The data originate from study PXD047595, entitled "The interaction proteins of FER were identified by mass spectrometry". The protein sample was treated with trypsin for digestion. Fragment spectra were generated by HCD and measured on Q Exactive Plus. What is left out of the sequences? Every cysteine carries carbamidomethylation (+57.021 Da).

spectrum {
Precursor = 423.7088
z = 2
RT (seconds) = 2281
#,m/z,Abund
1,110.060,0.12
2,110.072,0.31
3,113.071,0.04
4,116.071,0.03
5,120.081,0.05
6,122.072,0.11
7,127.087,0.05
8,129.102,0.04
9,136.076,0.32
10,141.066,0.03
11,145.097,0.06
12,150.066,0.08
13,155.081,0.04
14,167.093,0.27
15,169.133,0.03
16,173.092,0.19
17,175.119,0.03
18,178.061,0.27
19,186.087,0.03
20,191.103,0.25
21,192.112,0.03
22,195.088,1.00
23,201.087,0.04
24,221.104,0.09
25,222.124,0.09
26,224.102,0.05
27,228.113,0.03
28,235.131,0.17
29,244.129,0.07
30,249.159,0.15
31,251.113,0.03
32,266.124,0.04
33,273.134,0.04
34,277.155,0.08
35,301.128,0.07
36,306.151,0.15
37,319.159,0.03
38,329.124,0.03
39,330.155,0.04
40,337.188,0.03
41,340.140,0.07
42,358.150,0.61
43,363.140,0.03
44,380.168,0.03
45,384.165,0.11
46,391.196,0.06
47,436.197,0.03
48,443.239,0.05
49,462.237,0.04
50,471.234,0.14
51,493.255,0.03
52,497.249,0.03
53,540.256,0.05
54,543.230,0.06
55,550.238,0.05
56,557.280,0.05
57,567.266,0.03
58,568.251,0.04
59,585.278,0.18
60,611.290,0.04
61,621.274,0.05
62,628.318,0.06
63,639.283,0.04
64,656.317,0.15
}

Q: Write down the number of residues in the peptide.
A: The peptide is 8 residues long.

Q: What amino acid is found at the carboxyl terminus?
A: A (alanine).

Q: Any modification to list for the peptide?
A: No, none.

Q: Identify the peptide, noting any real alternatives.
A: GHYLNATA, probability 0.95

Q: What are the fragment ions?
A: y2 at 191.103, b2 at 195.088, b3 at 358.150, b4 at 471.234, b5 at 585.278, b6 at 656.317, y2-18 at 173.092, y3-18 at 244.129, b3-18 at 340.140, b5-18 at 567.266, b5-17 at 568.251, b6-17 at 639.283, a2 at 167.093, a3 at 330.155, a4 at 443.239, a5 at 557.280, a6 at 628.318, internal NA at 186.087, internal YL-28 at 249.159, internal HY-28 at 273.134, internal YL at 277.155, internal HY at 301.128, internal YLN at 391.196, internal YLNA at 462.237, imm H at 110.072, imm Y at 136.076